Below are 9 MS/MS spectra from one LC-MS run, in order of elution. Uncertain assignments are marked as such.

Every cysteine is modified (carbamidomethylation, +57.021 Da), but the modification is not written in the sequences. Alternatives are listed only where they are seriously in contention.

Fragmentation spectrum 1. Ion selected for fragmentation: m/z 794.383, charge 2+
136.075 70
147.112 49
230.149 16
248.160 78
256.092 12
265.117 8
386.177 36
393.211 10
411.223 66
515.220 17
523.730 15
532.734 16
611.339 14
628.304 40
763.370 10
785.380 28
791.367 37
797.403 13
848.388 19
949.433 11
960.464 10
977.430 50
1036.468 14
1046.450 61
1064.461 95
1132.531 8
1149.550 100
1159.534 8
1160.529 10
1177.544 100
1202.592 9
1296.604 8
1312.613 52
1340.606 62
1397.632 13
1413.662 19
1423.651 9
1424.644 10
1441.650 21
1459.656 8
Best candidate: RGGDEIYGESIYTK (confident)
Fragment annotation: 147.112 = y1; 248.160 = y2; 411.223 = y3; 611.339 = y5; 797.403 = y7; 960.464 = y8; 1202.592 = y10; 386.177 = b4; 515.220 = b5; 628.304 = b6; 791.367 = b7; 848.388 = b8; 977.430 = b9; 1064.461 = b10; 532.734 = b10^2; 1177.544 = b11; 1340.606 = b12; 1441.650 = b13; 230.149 = y2-18; 393.211 = y3-18; 1413.662 = y13-18; 1046.450 = b10-18; 523.730 = b10-18^2; 1159.534 = b11-18; 1160.529 = b11-17; 1423.651 = b13-18; 763.370 = a7; 949.433 = a9; 1036.468 = a10; 1149.550 = a11; 1312.613 = a12; 785.380 = parent-18^2; 265.117 = int(YT); 136.075 = immonium Y; 1424.644 = b13-18 iso1

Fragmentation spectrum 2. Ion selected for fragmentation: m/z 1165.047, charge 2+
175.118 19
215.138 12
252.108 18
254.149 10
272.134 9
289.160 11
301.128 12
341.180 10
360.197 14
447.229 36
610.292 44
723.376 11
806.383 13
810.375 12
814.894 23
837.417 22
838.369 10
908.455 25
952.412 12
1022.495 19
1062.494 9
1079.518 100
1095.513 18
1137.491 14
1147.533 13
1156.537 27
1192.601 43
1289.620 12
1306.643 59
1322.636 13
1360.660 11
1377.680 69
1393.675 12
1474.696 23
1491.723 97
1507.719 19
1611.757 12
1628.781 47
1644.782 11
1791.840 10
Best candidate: none found

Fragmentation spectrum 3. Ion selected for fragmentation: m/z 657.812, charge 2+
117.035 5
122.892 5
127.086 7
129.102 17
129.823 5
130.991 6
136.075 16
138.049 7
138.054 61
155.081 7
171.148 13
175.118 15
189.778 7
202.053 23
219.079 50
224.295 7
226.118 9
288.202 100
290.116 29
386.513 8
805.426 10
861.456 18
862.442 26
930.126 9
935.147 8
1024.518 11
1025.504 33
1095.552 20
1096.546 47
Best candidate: AM[+15.9949]AYGFTGPN[+0.9840]LR (confident)
Fragment annotation: 175.118 = y1; 288.202 = y2; 805.426 = y7; 862.442 = y8; 1025.504 = y9; 1096.546 = y10; 219.079 = b2; 290.116 = b3; 155.081 = b2-64; 226.118 = b3-64; 136.075 = immonium Y

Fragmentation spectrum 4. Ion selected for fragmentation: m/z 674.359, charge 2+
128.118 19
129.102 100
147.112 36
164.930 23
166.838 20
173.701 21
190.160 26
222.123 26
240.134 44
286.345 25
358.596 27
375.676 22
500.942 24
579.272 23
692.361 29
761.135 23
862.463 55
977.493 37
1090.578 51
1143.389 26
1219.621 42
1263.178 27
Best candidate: KEIDGLIDW[+31.9898]VK (fairly confident)
Fragment annotation: 147.112 = y1; 579.272 = y4; 692.361 = y5; 862.463 = y7; 977.493 = y8; 1090.578 = y9; 1219.621 = y10; 129.102 = y1-18; 240.134 = b2-18

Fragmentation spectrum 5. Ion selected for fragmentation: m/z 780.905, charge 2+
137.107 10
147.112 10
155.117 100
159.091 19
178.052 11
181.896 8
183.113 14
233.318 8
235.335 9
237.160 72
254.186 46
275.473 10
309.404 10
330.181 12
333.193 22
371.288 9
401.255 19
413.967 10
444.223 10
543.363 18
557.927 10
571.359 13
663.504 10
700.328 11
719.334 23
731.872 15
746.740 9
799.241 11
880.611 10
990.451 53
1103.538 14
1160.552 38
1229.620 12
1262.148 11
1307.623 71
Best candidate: [+26.0157]-VKFGIGVDEEQWK (fairly confident)
Fragment annotation: 147.112 = y1; 333.193 = y2; 719.334 = y5; 990.451 = y8; 1103.538 = y9; 1160.552 = y10; 1307.623 = y11; 254.186 = b2; 401.255 = b3; 571.359 = b5; 444.223 = y3-17; 237.160 = b2-17; 543.363 = a5; 159.091 = immonium W

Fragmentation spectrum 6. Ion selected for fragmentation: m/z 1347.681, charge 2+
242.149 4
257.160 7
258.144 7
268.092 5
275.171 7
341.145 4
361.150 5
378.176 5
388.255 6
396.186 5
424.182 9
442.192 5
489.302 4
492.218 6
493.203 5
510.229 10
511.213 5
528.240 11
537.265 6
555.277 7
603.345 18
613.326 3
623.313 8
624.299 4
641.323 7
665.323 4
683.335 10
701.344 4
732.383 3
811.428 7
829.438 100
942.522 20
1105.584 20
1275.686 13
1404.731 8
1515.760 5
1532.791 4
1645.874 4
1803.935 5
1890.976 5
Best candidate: [+42.0106]-ENKNIYSGTIQEGIYLPEGGTIQK (tentative) / ENK[+42.0106]NIYSGTIQEGIYLPEGGTIQK (doubtful)
Same sequence; the site is what is uncertain.
Fragment annotation under the best match: 275.171 = y2; 388.255 = y3; 489.302 = y4; 603.345 = y6; 732.383 = y7; 829.438 = y8; 942.522 = y9; 1105.584 = y10; 1275.686 = y12; 1404.731 = y13; 1532.791 = y14; 1645.874 = y15; 1803.935 = y17; 1890.976 = y18; 528.240 = b4; 641.323 = b5; 257.160 = y2-18; 258.144 = y2-17; 811.428 = y8-18; 1515.760 = y14-17; 268.092 = b2-18; 396.186 = b3-18; 510.229 = b4-18; 511.213 = b4-17; 623.313 = b5-18; 624.299 = b5-17; 613.326 = a5; 242.149 = int(IQ); 341.145 = int(PEGG); 442.192 = int(PEGGT); 555.277 = int(PEGGTI)

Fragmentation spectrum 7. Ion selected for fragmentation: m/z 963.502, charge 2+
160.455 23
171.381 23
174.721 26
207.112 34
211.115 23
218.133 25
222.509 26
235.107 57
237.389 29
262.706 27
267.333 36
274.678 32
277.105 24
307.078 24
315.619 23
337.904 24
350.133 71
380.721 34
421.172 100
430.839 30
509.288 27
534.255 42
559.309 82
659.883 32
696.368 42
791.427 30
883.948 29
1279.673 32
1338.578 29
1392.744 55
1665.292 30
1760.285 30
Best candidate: SFN[+0.9840]AILQDIQVHPVTDK (fairly confident)
Fragment annotation: 559.309 = y5; 696.368 = y6; 1279.673 = y11; 1392.744 = y12; 235.107 = b2; 350.133 = b3; 421.172 = b4; 534.255 = b5; 207.112 = a2

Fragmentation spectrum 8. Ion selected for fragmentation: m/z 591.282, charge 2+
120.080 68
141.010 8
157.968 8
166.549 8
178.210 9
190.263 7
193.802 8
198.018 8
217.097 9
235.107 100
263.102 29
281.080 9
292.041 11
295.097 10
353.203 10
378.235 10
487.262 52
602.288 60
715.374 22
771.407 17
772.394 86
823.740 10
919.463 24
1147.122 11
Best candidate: DFFGLN[+0.9840]NTPR (fairly confident)
Fragment annotation: 487.262 = y4; 602.288 = y5; 715.374 = y6; 772.394 = y7; 919.463 = y8; 263.102 = b2; 235.107 = a2; 120.080 = immonium F

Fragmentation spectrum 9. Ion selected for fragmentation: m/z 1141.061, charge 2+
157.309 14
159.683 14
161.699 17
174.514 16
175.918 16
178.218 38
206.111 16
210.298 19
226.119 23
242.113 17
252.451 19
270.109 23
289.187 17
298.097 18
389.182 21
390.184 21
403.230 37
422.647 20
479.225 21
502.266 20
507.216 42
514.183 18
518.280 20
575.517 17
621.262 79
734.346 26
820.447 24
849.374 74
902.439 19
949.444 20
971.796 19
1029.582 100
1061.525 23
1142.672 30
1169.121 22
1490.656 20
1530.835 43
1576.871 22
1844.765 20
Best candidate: GTEVSEM[+15.9949]PQYIPISLTEIEK as its M+1 isotope (leaning)
Fragment annotation: 518.280 = y4; 1029.582 = y9; 1142.672 = y10; 1530.835 = y13; 1061.525 = y18^2; 270.109 = b3-18; 389.182 = int(PQY); 502.266 = int(PQYI)

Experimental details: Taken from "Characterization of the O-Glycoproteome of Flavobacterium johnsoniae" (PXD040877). Species: Flavobacterium johnsoniae UW101. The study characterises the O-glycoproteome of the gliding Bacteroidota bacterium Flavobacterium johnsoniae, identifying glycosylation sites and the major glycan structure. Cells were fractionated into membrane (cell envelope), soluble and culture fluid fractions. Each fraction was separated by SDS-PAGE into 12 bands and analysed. Sample conditions: strain: UW101; extract: SDS-PAGE gel bands, trypsin digest. Proteins were digested with trypsin. The spectra were recorded on Orbitrap Fusion Lumos.